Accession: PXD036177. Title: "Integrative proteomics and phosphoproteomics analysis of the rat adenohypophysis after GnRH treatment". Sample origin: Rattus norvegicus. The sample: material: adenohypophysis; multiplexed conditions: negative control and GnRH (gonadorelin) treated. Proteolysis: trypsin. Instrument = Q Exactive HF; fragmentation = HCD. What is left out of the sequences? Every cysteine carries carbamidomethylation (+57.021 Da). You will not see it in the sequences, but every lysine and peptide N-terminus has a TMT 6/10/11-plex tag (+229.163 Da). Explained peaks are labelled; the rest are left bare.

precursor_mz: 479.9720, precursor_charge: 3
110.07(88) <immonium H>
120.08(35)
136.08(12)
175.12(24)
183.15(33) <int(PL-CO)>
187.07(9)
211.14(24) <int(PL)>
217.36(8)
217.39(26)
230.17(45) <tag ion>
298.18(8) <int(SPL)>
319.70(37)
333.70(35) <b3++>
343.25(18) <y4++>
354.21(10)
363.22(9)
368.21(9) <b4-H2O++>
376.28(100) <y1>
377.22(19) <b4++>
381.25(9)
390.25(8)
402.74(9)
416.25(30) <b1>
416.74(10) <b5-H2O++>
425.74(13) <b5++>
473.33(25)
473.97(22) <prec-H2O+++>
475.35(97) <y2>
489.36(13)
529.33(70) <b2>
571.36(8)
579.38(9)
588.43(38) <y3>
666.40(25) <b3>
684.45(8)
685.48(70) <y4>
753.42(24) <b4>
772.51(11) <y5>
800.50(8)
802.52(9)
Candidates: {"WLHSPLVK": "99%"}
Modified residues: only the fixed ones; Formula: C64[13C]8H114N14[15N]2O14; Explained intensity: 74%; Cleavages seen: 7 of 7; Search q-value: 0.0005; Neutral mass: 1436.894 Da; Residues whose order the peaks leave open: none